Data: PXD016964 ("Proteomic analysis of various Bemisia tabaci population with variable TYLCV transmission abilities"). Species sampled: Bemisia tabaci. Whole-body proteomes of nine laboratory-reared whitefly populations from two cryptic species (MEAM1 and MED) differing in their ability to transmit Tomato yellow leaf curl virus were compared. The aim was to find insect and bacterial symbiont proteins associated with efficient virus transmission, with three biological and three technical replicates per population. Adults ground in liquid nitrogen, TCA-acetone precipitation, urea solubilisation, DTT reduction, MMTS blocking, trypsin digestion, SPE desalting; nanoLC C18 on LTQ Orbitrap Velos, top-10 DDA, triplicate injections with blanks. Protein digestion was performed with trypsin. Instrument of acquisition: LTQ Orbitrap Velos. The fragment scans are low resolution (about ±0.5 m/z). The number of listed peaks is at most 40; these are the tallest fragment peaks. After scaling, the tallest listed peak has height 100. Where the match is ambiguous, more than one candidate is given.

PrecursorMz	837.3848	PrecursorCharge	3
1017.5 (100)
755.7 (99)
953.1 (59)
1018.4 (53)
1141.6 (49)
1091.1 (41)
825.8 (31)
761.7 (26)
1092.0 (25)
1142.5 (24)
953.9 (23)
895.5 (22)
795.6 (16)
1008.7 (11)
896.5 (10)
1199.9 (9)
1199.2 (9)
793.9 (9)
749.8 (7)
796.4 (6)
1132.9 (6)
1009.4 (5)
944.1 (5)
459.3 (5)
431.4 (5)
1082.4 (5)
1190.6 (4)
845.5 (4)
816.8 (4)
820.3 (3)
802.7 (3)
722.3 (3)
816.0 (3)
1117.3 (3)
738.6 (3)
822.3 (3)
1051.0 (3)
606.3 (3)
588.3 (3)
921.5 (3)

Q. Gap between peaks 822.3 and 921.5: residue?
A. Gap of 99.2 observed, consistent with residue mass 99.1 for valine (V).

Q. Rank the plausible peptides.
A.
#1 LDTFEDTVNMYVFEEMVDGKK (prob. 99%)

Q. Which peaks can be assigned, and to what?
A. 738.6 = y(12)++, 795.6 = y(13)++, 895.5 = y(15)++, 953.1 = y(16)++, 1017.5 = y(17)++, 1091.1 = y(18)++, 1141.6 = y(19)++, 761.7 = y(19)+++, 1199.2 = y(20)++, 606.3 = b(5), 822.3 = b(7), 921.5 = b(8), 1008.7 = y(17)-H2O++, 793.9 = y(20)-H2O+++, 588.3 = b(5)-H2O

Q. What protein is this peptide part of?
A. Glycerol-3-phosphate dehydrogenase [NAD(+)] (A0A7S5HG16), residues 31 to 51.

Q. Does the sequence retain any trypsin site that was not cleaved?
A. 1 missed, following K20.

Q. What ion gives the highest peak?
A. m/z 1017.5: y(17)++, the last 17 residues (EDTVNMYVFEEMVDGKK), charge 2+.

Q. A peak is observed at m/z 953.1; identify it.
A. It is y(16)++ at m/z 953.1: the last 16 residues (DTVNMYVFEEMVDGKK), charge 2+.